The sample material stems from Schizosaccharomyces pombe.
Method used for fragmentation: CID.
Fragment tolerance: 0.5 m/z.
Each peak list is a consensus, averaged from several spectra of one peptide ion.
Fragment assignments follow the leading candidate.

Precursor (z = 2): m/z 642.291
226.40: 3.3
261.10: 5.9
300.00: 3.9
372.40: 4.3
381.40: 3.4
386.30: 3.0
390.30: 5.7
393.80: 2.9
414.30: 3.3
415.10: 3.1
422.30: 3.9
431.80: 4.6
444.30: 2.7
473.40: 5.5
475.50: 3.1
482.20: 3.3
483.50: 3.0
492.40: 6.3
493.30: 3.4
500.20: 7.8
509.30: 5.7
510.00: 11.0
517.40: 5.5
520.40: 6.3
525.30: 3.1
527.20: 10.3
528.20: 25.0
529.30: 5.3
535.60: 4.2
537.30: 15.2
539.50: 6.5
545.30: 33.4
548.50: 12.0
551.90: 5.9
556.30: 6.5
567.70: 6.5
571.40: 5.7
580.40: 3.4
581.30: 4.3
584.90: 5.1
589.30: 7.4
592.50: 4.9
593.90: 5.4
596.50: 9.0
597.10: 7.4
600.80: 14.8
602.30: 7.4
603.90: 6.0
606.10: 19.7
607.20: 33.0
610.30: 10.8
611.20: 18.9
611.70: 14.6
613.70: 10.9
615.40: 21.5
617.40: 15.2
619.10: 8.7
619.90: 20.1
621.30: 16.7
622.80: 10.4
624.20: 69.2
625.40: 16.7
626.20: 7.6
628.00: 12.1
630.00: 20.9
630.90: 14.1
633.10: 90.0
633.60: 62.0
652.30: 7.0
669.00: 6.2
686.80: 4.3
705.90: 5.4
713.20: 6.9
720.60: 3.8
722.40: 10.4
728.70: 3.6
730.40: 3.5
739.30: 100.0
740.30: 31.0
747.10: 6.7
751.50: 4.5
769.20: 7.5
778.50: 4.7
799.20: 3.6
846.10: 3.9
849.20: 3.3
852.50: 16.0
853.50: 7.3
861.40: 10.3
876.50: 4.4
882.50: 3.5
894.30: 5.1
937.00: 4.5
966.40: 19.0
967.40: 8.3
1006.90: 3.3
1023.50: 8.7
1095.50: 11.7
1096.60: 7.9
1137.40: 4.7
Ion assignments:
mz,ion
261.10,y2
390.30,y3
537.30,y4
652.30,y5
739.30,y6
852.50,y7
966.40,y8
1095.50,y9
548.50,y9++
545.30,b5
1023.50,b9
1137.40,b10
722.40,y6-NH3
527.20,b5-H2O
528.20,b5-NH3
730.40,b7-NH3
633.10,prec-H2O++
529.30,b5-NH3 iso1
740.30,y6 iso1
853.50,y7 iso1
967.40,y8 iso1
1096.60,y9 iso1
Leading candidate: TSENISDFENK (confidence 99%)
Modifications: none | Molecular formula: C53H82N14O23 | Monoisotopic mass: 1282.5677 Da | Intensity explained: 38% | Bond coverage: 9 of 10 | Source protein: E3 SUMO-protein ligase nse2 (nse2, Q4PIR3) | Organism: Schizosaccharomyces pombe | Order taken from the database: T1-S2